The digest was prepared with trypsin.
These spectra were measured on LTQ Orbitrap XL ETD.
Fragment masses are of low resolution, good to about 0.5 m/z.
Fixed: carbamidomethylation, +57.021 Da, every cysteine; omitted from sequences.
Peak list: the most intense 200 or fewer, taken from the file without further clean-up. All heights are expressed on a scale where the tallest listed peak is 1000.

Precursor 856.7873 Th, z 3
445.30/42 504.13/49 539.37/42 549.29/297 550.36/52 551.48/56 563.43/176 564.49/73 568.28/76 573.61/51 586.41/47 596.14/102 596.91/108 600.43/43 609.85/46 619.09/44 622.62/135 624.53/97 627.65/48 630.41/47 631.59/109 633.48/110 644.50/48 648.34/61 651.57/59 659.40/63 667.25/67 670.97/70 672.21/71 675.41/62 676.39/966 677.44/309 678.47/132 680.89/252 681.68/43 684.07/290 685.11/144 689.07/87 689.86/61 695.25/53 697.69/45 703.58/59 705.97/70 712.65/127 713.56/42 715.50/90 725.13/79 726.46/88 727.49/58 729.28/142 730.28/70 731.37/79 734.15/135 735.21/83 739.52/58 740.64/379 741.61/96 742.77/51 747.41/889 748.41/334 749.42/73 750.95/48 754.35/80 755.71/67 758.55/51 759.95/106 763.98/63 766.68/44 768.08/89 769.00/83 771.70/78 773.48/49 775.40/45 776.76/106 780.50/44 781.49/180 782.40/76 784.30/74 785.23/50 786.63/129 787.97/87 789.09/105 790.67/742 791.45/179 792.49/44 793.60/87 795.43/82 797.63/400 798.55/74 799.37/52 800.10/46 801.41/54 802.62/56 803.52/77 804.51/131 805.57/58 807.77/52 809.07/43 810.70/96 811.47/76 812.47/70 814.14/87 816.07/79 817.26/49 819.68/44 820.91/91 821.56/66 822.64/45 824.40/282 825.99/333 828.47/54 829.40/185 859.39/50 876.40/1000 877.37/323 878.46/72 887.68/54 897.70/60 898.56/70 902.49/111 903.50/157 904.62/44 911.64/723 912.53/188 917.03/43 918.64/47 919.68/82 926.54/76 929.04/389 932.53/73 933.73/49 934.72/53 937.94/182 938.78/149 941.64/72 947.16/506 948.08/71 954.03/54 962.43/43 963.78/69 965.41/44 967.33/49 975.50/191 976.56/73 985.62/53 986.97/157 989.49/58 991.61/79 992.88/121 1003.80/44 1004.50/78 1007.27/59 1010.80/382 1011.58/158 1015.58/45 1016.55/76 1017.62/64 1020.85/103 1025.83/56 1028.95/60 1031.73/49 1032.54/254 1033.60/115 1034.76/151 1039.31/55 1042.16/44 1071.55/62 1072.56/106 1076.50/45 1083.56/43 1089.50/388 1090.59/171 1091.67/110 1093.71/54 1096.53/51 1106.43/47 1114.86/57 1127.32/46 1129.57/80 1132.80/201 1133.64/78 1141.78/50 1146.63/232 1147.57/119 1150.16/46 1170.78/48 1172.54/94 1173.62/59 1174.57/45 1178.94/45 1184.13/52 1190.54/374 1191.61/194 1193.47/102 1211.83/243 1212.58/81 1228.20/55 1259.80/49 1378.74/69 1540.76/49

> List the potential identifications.
HNVVLIPFGGGTSVTGGVEPTPFGTK (confidence 0.99)

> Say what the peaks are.
876.40	y8+
676.39	b6+
747.41	y7+
911.64	b19++
947.16	y20++
797.63	b17++
1089.50	y11+
1010.80	b21++
740.64	b15++
1190.54	y12+
748.41	y7+ iso1
877.37	y8+ iso1
677.44	b6+ iso1
549.29	y5+
1032.54	y10+
1211.83	b25++
1132.80	b23++
1191.61	y12+ iso1
975.50	y9+
563.43	b5+
1090.59	y11+ iso1
903.50	b8-NH3+
1033.60	y10+ iso1
902.49	b8-H2O+ or b19-H2O++
596.91	b12++
1072.56	y11-NH3+
1172.54	y12-H2O+
768.08	y16++
689.07	y14++
1016.55	b10-H2O+
564.49	b5+ iso1
976.56	y9+ iso1
1378.74	b14+
1071.55	y11-H2O+
1173.62	y12-H2O+ iso1
550.36	y5+ iso1
773.48	b7+
904.62	b8-NH3+ iso1

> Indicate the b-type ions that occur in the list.
b5, b6, b7, b12, b14, b15, b17, b19, b21, b23 and b25.

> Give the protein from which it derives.
Alkylglycerone-phosphate synthase (TCDM_06263, V5BCB2), residues 152 to 177.

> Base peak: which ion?
What appears at m/z 876.40 is y8+, namely the last 8 residues (EPTPFGTK), charge 1+.

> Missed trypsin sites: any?
No missed sites.